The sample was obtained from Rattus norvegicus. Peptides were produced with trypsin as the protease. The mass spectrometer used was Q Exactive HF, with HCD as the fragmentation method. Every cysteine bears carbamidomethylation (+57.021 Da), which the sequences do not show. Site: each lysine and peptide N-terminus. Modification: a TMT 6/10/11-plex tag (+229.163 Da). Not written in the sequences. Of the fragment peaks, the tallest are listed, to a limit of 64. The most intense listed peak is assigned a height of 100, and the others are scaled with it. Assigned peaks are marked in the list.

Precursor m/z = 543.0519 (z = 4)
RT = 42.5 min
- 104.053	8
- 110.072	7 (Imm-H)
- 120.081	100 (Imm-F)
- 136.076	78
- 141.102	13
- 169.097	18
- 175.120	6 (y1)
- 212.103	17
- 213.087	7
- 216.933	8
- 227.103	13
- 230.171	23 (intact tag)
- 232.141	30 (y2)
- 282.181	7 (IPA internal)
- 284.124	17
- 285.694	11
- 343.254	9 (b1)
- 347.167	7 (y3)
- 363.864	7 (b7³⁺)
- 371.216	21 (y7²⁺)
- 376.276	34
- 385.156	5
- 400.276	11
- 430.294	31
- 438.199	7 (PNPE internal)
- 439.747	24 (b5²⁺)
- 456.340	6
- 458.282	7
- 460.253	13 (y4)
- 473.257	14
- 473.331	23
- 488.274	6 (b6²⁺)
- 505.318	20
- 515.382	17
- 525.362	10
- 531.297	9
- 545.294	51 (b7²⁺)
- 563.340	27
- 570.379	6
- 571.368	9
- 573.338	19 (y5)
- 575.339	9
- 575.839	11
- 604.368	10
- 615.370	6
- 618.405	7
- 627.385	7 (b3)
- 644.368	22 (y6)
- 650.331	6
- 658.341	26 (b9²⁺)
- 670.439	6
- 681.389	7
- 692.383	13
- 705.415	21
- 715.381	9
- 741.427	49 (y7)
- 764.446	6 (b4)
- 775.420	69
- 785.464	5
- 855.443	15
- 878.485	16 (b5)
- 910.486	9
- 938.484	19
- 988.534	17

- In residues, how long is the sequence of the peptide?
  17 residues.

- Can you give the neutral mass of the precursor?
  By the relation M = (m/z − 1.00728) × 4, M is 2168.178 Da.

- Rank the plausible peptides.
  LHFHNPNPEIPALLDGR (99%)

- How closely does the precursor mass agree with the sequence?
  m/z (calc) = 543.0496; error = +4.2 ppm.